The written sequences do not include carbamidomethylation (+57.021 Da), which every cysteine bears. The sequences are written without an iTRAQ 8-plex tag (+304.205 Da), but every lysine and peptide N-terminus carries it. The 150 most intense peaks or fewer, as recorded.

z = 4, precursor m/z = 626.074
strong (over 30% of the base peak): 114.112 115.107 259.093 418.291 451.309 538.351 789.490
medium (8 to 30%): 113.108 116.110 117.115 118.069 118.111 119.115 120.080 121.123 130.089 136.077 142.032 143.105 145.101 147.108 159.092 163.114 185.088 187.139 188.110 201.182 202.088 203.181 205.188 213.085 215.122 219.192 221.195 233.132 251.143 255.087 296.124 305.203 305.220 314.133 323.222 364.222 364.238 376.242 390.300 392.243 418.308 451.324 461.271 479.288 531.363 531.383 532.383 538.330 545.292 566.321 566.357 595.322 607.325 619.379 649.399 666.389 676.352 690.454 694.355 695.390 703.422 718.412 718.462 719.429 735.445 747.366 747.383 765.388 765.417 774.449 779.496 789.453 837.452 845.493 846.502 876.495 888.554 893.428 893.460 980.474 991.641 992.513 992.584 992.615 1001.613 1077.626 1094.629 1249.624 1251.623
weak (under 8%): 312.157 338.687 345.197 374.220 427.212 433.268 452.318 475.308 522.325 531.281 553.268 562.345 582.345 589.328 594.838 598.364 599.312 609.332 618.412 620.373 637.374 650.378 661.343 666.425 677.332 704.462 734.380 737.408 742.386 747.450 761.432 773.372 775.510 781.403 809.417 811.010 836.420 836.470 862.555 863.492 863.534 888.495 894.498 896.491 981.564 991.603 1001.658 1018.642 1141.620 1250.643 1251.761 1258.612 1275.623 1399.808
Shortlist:
1. SSQSAAGSPDTIISDLESK 0.99
Modified residues: only the fixed ones
Matched intensity: 22%
Backbone bonds with an ion: 10 of 18
Source protein: Anamorsin homolog (Ahy_A03g016483, A0A445E3L1)
Protein positions: 813-831
Fragment assignments:
mz,ion
114.112,tag reporter
115.107,tag reporter
538.351,y2
116.110,tag reporter
893.460,b7
980.474,b8
113.108,tag reporter
117.115,tag reporter
392.243,b1
451.324,y1
119.115,tag reporter
765.417,b5
118.111,tag reporter
676.352,b4-H2O
1077.626,y7-H2O
607.325,b3
694.355,b4
461.271,b2-H2O
364.238,a1
747.383,b5-H2O
479.288,b2
649.399,y3-H2O
737.408,a5
1275.623,b11-H2O
650.378,y3-NH3
589.328,b3-H2O
677.332,b4-NH3
836.420,b6
761.432,y11²⁺

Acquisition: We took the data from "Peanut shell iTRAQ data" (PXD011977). organism=Arachis hypogaea. Experimental condition: run type: fraction series; material: shell; extract: high-pH reversed-phase peptide fraction; itraq channels: mixed treatment conditions. Peptides were produced with trypsin as the protease. What were the spectra measured on? TripleTOF 5600.